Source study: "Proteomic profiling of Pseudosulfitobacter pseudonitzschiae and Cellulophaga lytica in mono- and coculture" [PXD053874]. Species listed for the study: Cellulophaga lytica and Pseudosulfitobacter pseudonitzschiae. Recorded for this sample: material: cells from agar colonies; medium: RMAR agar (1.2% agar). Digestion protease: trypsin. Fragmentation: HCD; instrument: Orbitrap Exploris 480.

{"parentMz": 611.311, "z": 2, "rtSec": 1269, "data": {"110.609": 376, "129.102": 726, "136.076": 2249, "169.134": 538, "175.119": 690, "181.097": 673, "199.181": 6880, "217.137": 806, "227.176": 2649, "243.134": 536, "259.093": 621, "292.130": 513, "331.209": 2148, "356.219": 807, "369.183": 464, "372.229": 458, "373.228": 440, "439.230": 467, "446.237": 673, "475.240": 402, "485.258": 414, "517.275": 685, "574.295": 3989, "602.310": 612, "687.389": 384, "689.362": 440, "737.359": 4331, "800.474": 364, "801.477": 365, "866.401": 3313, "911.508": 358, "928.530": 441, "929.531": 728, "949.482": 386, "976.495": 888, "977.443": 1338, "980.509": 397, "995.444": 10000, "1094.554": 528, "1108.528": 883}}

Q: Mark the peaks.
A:
m/z 175.119: y1 +R
m/z 331.209: y3 +GV
m/z 446.237: y4 +D
m/z 517.275: y5 +A
m/z 574.295: y6 +G
m/z 737.359: y7 +Y
m/z 369.183: y7(2+)
m/z 866.401: y8 +E
m/z 995.444: y9 +E
m/z 1108.528: y10 +I
m/z 227.176: b2 +LI
m/z 356.219: b3 +E
m/z 485.258: b4 +E
m/z 199.181: a2
m/z 602.310: parent-H2O(2+)
m/z 243.134: int IE
m/z 259.093: int EE
m/z 292.130: int YGA
m/z 136.076: Imm-Y

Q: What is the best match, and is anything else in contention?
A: LIEEYGADGVR
Estimated confidence: secure

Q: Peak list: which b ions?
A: b2, b3 and b4.